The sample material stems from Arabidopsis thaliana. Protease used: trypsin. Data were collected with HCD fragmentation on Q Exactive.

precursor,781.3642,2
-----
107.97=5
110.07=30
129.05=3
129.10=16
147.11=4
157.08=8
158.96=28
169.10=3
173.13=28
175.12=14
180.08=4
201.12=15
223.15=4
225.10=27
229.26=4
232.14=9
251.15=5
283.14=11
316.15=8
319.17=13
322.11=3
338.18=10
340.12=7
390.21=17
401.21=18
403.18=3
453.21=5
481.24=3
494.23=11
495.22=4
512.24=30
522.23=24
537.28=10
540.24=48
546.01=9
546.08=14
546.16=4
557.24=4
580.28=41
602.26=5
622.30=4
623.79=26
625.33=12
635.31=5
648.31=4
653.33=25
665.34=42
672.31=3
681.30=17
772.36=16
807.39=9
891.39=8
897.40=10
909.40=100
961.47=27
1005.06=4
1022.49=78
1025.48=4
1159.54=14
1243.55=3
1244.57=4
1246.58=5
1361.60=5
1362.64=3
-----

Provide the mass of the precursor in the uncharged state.
A neutral mass of 1560.714 Da follows from (m/z − 1.00728) × 2.

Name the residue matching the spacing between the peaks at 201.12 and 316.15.
A residue mass of 115.03, that of aspartate (D), matches the observed gap of 115.03.

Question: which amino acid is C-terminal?
Arginine, symbol R.

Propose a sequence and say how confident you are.
SLDSHIEDQFASGR
Match confidence: 99%

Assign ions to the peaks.
110.07,imm(H)
173.13,a2
175.12,y1
201.12,b2
223.15,int HI-CO
225.10,int SH
232.14,y2
251.15,int HI
316.15,b3
319.17,y3
322.11,int DSH-H2O
338.18,int SHI
340.12,int DSH
390.21,y4
403.18,b4
453.21,int LDSH
495.22,int HIED
512.24,a5
522.23,b5-H2O
537.28,y5
540.24,b5
580.28,y10++
623.79,y11++
625.33,a6
635.31,b6-H2O
648.31,y6-NH3
653.33,b6
665.34,y6
681.30,y12++
772.36,precursor-H2O++
891.39,y8-H2O
897.40,b8
909.40,y8
1022.49,y9
1159.54,y10
1243.55,b11
1246.58,y11
1361.60,y12

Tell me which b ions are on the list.
b2, b3, b4, b5, b6, b8 and b11.

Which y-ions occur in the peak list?
y1, y2, y3, y4, y5, y6, y8, y9, y10, y11 and y12.